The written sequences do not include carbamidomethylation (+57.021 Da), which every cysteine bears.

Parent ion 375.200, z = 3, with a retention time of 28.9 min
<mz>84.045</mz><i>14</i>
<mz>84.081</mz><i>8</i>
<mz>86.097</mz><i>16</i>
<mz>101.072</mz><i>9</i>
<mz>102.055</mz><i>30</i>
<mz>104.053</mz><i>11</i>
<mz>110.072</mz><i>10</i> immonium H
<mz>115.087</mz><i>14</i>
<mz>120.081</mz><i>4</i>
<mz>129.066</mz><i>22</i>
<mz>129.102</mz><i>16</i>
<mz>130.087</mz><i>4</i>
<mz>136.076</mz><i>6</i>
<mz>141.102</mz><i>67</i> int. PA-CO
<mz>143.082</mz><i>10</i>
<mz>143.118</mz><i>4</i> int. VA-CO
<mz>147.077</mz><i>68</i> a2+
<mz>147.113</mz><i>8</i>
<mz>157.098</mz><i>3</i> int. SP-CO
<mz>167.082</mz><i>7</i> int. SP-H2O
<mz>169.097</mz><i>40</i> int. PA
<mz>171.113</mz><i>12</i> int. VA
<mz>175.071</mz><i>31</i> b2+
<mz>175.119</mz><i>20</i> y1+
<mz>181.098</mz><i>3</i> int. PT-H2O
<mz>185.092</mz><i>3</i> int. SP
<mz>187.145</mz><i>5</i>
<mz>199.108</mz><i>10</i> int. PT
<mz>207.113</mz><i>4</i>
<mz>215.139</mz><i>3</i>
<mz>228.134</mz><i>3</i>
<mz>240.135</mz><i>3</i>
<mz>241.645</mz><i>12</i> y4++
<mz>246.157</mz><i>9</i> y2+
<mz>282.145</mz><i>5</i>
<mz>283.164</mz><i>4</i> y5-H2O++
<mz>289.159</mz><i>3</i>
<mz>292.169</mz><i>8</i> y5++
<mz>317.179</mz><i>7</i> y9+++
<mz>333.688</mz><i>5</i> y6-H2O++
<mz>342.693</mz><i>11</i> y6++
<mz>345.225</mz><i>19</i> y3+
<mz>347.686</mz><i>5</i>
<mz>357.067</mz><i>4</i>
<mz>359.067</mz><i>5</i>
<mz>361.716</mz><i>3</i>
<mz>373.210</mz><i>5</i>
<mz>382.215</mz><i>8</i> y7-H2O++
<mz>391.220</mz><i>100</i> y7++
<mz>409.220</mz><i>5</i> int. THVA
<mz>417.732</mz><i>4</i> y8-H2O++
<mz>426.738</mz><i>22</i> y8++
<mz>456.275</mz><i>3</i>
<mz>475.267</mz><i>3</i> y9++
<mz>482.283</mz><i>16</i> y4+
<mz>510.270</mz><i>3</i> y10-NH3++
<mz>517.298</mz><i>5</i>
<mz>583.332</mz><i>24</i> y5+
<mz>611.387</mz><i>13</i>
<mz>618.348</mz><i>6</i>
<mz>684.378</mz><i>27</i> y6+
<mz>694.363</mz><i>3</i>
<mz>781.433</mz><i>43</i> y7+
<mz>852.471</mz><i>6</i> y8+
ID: SSPAPTTHVAR [secure]
Modified residues: none | Formula: C47H78N16O16 | Calculated mass: 1122.5782 Da | Intensity explained: 71% | Bonds covered: 9 of 10 | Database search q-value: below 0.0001 | Measured neutral mass: 1122.578 Da

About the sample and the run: The analysed material came from Arabidopsis thaliana. Conditions of this sample: material: seedlings, GFP immunoprecipitate. enzyme=trypsin. Instrument: Q Exactive Plus.